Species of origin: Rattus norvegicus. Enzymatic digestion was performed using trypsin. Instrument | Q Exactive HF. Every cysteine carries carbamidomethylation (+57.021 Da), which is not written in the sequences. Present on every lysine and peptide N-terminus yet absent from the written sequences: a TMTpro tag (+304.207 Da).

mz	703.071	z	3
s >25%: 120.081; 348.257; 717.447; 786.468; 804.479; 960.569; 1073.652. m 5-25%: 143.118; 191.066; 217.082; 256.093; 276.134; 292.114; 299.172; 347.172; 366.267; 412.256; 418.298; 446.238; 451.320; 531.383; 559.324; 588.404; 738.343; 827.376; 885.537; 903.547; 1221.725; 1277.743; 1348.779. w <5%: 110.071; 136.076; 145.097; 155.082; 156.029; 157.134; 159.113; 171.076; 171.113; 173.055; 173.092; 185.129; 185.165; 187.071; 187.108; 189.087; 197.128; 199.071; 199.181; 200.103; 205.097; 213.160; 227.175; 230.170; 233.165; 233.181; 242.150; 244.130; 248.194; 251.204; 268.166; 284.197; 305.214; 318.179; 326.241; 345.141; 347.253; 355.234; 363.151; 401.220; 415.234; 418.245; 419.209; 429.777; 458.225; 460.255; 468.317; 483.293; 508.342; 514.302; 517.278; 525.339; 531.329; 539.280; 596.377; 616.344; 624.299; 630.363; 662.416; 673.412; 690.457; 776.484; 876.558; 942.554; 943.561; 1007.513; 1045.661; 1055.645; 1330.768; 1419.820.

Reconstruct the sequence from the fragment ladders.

The precursor appears at m/z 703.071 with charge 3+; its neutral mass is 2106.191 Da.

y ladder (C-terminus first), start = water + proton (19.018):
y2 191.066: +172.048 = perhaps D + G (order unknown)
y3 292.114: +101.048 = T
y4 363.151: +71.037 = A
Intact peptide (MH+) less the final y ion: 1744.05 = an unread stretch

b series | from N-terminus | start H+ (1.007):
b1 418.298: +417.291 = L/I with the terminal +304.21
b2 531.383: +113.085 = L/I
b3 588.404: +57.021 = G
b4 717.447: +129.043 = E
b5 804.479: +87.032 = S
b6 903.547: +99.068 = V
b7 960.569: +57.022 = G
b8 1073.652: +113.083 = L/I
b10 1277.743: +204.091 = perhaps F + G (order unknown)
b11 1348.779: +71.036 = A
b12 1419.820: +71.041 = A

b 1419.820 plus y 363.151 differs from the neutral mass plus two protons by 325.23 = an unread stretch

What the steps support is LLGESVGL[gap 204.091]AA[gap 325.23]AT[gap 172.048]; they leave the rest open. I and L are not distinguished.

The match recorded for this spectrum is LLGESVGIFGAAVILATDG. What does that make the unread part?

FG accounts for the 204.091 gap (calc. 204.090).
VIL accounts for the 325.23 gap (calc. 325.237).
DG accounts for the 172.048 gap (calc. 172.048).
Whole peptide: calculated 2106.190 Da, measured 2106.191.

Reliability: 0.99
Explained peaks:
191.07: y2
292.11: y3
363.15: y4
418.30: b1
531.38: b2
588.40: b3
717.45: b4
804.48: b5
903.55: b6
960.57: b7
1073.65: b8
1277.74: b10
1348.78: b11
1419.82: b12
173.06: y2-H2O
345.14: y4-H2O
458.23: y5-H2O
786.47: b5-H2O
885.54: b6-H2O
942.55: b7-H2O
1055.65: b8-H2O
1330.77: b11-H2O
776.48: a5
1045.66: a8
143.12: int LG-CO
145.10: int AT-CO
155.08: int AT-H2O
157.13: int LA-CO
159.11: int SV-CO
171.11: int LG
173.09: int AT
185.13: int LA
185.17: int VI-CO
187.07: int GE
187.11: int SV
189.09: int ES-CO
199.07: int ES-H2O
199.18: int IL-CO
200.10: int GAA
205.10: int FG
213.16: int VI
217.08: int ES
227.18: int IL
242.15: int AAV
244.13: int SVG
276.13: int FGA
284.20: int AVI
299.17: int GAAV
318.18: int GIF
326.24: int VIL
347.17: int FGAA
355.23: int AAVI
120.08: F immonium
305.21: tag ion
943.56: b7-H2O iso1